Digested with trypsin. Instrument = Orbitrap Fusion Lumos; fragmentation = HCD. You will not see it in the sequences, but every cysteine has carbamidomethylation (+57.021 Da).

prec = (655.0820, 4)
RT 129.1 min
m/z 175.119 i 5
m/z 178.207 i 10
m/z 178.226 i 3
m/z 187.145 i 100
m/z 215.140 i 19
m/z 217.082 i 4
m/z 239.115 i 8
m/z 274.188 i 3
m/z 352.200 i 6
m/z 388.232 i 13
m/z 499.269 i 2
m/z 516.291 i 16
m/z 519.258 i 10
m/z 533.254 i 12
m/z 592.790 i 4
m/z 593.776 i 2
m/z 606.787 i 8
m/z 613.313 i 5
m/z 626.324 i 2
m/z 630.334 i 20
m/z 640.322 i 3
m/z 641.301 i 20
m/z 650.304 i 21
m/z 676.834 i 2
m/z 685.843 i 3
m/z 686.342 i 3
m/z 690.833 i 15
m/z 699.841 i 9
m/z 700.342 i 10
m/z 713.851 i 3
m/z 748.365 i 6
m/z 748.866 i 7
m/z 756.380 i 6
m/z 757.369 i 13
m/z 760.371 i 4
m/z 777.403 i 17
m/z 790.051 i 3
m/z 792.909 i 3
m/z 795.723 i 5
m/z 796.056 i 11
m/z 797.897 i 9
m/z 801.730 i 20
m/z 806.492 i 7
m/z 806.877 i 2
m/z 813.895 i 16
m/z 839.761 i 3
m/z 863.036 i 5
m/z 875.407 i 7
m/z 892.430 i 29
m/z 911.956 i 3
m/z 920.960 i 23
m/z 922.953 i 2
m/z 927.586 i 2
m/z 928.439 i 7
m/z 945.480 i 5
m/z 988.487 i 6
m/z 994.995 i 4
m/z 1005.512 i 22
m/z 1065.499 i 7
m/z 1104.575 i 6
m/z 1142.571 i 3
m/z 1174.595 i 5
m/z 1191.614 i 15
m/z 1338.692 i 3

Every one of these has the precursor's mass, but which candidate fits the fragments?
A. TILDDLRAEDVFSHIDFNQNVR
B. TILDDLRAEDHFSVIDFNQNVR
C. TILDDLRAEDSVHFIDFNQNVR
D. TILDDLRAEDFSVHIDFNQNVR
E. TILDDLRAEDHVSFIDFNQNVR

TILDDLRAEDHFSVIDFNQNVR, choice B.

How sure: 99%
Peak annotations: y_1 = 175.119 | a_2 = 187.145 | b_2 = 215.140 | y_2 = 274.188 | y_3 = 388.232 | y_4-NH3 = 499.269 | y_4 = 516.291 | y_5-NH3 = 613.313 | y_5 = 630.334 | b_11^2 = 640.322 | b_12^2 = 713.851 | b_13-H2O^2 = 748.365 | b_13-H2O^2 13C = 748.866 | b_13^2 = 757.369 | y_6-NH3 = 760.371 | y_6 = 777.403 | b_14-H2O^2 = 797.897 | y_20^3 = 801.730 | y_7-NH3 = 875.407 | y_7 = 892.430 | b_16-H2O^2 = 911.956 | b_16^2 = 920.960 | y_8-NH3 = 988.487 | y_8 = 1005.512 | y_9 = 1104.575 | b_10 = 1142.571 | y_10-NH3 = 1174.595 | y_10 = 1191.614 | y_11 = 1338.692